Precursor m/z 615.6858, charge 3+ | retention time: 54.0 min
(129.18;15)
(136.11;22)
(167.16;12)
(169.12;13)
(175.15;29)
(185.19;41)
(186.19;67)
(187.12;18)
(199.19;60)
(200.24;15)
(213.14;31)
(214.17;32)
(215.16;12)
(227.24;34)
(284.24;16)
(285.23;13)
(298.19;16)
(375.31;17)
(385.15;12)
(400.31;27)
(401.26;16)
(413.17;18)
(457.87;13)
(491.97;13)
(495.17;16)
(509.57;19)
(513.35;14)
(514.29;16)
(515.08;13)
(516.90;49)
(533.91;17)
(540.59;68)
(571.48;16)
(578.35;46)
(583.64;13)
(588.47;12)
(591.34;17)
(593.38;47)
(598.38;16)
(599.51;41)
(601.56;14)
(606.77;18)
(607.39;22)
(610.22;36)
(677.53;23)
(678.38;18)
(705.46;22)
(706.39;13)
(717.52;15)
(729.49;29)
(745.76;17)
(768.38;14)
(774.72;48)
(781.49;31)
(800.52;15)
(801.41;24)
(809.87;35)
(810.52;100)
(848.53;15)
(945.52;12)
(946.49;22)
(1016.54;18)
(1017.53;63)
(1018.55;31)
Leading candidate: LLAH[Carbamidomethyl]RPPNALNTTLTR (fairly high)
Modified residues: carbamidomethylation on H4
Calculated mass: 1844.0381 Da
Error: -1.3 ppm
Share of listed intensity explained: 33%
Neutral mass: 1844.036 Da
Order taken from the database: P6-A9, T12-T15
Fragment ions:
175.15  y1
199.19  a2
227.24  b2
298.19  b3
514.29  b9 2+
516.90  y13 3+
540.59  y14 3+
578.35  y15 3+
591.34  y5
599.51  y11 2+
677.53  y12 2+
705.46  y6
706.39  y6 isotope
717.52  a6
774.72  y13 2+
800.52  y7-H2O
809.87  y14 2+

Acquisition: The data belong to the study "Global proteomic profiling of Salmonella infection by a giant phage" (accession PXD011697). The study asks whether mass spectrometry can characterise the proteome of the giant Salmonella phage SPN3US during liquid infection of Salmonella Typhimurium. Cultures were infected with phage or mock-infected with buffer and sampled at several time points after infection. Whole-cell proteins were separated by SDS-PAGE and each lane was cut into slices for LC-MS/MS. Experimental condition: organism: Salmonella enterica serovar Typhimurium; material: cells; medium: M9CA medium with glucose. Protease for the digest: trypsin. Measured on Orbitrap Fusion Lumos. Fragment m/z values are accurate only to about 0.5.